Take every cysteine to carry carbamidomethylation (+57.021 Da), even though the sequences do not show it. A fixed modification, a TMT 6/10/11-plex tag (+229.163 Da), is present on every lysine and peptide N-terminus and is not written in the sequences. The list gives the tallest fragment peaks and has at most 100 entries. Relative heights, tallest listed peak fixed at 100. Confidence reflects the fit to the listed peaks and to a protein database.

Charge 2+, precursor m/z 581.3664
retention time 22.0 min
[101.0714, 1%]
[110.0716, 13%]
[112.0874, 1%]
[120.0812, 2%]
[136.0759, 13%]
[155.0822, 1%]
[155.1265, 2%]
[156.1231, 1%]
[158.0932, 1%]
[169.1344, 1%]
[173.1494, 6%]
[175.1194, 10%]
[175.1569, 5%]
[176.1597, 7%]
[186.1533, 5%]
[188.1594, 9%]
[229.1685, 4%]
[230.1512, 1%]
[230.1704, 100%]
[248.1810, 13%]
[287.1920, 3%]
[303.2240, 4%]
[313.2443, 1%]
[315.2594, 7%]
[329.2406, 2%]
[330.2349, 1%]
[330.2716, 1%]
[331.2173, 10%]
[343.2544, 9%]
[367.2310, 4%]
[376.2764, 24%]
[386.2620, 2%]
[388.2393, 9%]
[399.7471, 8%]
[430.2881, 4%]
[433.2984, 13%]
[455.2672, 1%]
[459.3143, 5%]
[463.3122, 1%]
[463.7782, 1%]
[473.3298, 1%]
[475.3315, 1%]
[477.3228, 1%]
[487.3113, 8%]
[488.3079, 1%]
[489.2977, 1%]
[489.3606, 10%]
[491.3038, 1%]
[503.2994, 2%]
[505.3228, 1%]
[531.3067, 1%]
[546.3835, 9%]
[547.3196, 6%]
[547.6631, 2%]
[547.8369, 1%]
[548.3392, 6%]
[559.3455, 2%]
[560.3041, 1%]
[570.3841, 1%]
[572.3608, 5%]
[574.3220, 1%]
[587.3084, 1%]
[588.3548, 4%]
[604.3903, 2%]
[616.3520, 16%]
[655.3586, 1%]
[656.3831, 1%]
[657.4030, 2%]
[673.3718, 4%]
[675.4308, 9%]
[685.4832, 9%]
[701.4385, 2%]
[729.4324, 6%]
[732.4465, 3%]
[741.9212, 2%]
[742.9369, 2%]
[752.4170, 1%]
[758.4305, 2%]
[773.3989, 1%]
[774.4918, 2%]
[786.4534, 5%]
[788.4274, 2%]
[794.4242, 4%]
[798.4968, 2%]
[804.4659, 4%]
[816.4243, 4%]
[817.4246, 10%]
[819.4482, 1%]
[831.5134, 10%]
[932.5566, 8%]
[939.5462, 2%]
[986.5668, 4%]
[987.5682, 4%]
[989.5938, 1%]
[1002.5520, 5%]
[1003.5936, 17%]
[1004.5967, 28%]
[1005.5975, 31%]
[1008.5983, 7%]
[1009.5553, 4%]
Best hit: TGVELGK
Confidence: moderate
Observed mass: 1160.718 Da
Assigned peaks:
mz,ion
376.2764,y1
433.2984,y2
546.3835,y3
675.4308,y4
774.4918,y5
831.5134,y6
331.2173,b1
388.2393,b2
487.3113,b3
616.3520,b4
729.4324,b5
786.4534,b6
303.2240,a1
459.3143,a3
588.3548,a4
701.4385,a5
572.3608,prec-H2O^2
230.1704,cleaved tag

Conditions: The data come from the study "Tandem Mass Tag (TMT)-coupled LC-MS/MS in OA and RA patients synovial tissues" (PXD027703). Sample source (organism): Homo sapiens. Conditions of this sample: run type: fraction series; material: synovial tissue; mixed groups: rheumatoid arthritis pools and osteoarthritis pools; extract: high pH reversed-phase peptide fraction. Peptides were produced with trypsin as the protease. Mass spectrometer Q Exactive, fragmentation HCD.